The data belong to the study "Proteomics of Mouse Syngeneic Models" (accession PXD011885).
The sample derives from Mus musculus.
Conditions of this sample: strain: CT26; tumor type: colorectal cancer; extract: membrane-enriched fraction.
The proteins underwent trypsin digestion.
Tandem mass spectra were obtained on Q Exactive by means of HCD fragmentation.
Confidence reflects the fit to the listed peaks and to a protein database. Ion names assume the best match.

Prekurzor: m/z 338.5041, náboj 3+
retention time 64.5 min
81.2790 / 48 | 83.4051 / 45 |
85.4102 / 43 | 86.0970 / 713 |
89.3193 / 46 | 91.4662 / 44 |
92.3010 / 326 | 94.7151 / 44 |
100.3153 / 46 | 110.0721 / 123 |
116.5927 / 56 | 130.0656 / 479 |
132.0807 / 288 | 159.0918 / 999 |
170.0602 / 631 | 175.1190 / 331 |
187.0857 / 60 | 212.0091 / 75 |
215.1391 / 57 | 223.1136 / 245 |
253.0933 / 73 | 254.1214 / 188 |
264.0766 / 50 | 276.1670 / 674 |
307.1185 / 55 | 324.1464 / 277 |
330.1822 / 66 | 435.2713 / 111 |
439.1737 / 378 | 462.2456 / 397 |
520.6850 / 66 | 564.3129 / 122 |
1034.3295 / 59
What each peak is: immonium L/I 86.0970; immonium H 110.0721; immonium W 159.0918; y1 175.1190; y3-NH3^2 223.1136; int HD 253.0933; y2 276.1670; b2 324.1464; b3 439.1737; y3 462.2456
Top candidate: WHDIWTR
Certainty: secure, 99%
Also possible: -
Mods: none
Calculated mass: 1012.4879 Da
Intensity explained: 58%
Protein match: Nuclear envelope integral membrane protein 1 (Nemp1, Q6ZQE4)
Protein's organism: Mus musculus